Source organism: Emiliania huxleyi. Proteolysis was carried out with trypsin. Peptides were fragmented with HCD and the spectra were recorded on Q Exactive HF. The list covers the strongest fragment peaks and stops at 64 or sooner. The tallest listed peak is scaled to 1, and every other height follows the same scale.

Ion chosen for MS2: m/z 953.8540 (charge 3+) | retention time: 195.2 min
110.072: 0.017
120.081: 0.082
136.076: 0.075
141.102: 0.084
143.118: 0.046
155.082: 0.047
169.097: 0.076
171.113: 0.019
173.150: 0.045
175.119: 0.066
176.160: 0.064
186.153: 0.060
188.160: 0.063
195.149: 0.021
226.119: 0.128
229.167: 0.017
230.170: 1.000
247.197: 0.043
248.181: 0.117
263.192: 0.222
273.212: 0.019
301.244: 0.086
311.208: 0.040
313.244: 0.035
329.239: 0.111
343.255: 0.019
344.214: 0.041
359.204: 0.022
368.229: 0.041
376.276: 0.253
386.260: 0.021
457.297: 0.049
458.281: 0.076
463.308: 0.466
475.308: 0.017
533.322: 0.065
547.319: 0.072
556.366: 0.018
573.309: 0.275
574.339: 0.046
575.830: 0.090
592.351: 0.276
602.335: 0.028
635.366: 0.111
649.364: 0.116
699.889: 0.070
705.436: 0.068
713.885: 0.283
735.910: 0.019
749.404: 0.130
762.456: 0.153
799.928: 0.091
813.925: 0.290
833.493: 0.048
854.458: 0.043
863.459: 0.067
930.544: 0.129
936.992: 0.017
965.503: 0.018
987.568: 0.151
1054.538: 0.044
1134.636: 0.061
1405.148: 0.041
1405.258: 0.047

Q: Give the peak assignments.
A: 376.276 y1, 463.308 y2, 592.351 y3, 705.436 y4, 762.456 y5, 833.493 y6, 930.544 y7, 987.568 y8, 1134.636 y9, 329.239 b1, 458.281 b2, 573.309 b3, 547.319 b5++, 575.830 b6++, 649.364 b7++, 713.885 b8++, 749.404 b9++, 813.925 b10++, 863.459 b11++, 936.992 b12++, 965.503 b13++, 574.339 y3-H2O, 344.214 y4-H2O++, 854.458 b11-H2O++, 301.244 a1, 141.102 PA-CO internal, 143.118 GL-CO internal, 155.082 GP internal, 169.097 PA internal, 171.113 GL internal, 226.119 GPA internal, 602.335 EDK(+229.16) internal, 120.081 immonium F, 136.076 immonium Y, 230.170 whole tag

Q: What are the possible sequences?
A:
* (+229.16)-VEDK(+229.16)YGFEAEVFGPAGLESK(+229.16) | 99%